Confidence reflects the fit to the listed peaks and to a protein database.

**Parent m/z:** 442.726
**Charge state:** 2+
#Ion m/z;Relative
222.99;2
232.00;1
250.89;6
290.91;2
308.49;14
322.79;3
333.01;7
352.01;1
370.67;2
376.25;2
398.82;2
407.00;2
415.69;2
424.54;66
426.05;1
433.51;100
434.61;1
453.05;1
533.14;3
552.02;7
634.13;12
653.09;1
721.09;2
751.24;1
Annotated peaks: {"232.00": "y2", "333.01": "y3", "533.14": "y5", "634.13": "y6", "721.09": "y7", "250.89": "b2", "352.01": "b3", "453.05": "b4", "552.02": "b5", "653.09": "b6", "308.49": "y6-H2O^2", "222.99": "a2", "433.51": "parent-H2O^2"}
ID: YSTTVTGR (confidence 99%)
Modified residues: none
Elemental formula: C37H61N11O14
Explained intensity: 65%
Bond coverage: 6 of 7
Protein: Apolipoprotein(a) (LPA, P08519)
Taxon: Homo sapiens
Termini: one end was not made by the enzyme
Order not shown by the fragments: G7-R8

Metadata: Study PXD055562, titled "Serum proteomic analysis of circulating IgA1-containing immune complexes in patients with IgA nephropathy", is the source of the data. Source species: Homo sapiens. The digestion used trypsin. Spectra from LTQ Orbitrap Velos. Fragments were measured at unit resolution, so match them within 0.5 m/z.